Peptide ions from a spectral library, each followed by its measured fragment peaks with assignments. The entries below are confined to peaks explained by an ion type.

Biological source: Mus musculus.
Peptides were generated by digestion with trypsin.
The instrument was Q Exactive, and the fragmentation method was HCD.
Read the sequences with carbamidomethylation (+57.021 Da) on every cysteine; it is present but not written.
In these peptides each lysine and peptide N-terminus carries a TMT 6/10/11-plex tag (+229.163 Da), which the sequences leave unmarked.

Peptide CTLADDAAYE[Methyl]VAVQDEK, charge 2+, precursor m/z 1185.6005
136.076 11 imm. Y
230.170 100 whole tag
307.129 6 internal YE[Methyl]
362.206 19 a_1
376.276 43 y_1
390.201 31 b_1
463.253 18 a_2
487.309 10 y_2-H2O
491.249 31 b_2
505.319 54 y_2
576.338 10 a_3
586.321 7 b_3-H2O
604.333 24 b_3
620.346 18 y_3
675.369 13 b_4
748.404 12 y_4
772.384 13 b_5-H2O
790.398 24 b_5
847.471 9 y_5
905.423 40 b_6
918.517 13 y_6
976.461 15 b_7
1017.574 7 y_7
1047.498 14 b_8
1210.562 8 b_9
1353.616 8 b_10
Probability: 0.90

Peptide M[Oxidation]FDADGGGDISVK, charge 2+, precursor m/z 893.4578
230.170 100 whole tag
376.276 70 y_1
377.206 8 b_1
460.276 9 b_2-CH4SO
475.344 18 y_2
562.377 26 y_3
575.303 69 b_3-CH4SO
639.302 6 b_3
646.341 7 b_4-CH4SO
675.460 37 y_4
761.367 38 b_5-CH4SO
861.459 57 prec-CH4SO 2+
875.412 4 b_7-CH4SO
961.552 32 y_8
1047.458 25 b_9-CH4SO
1147.618 12 y_10
1160.543 4 b_10-CH4SO
1247.575 4 b_11-CH4SO
Probability: 0.99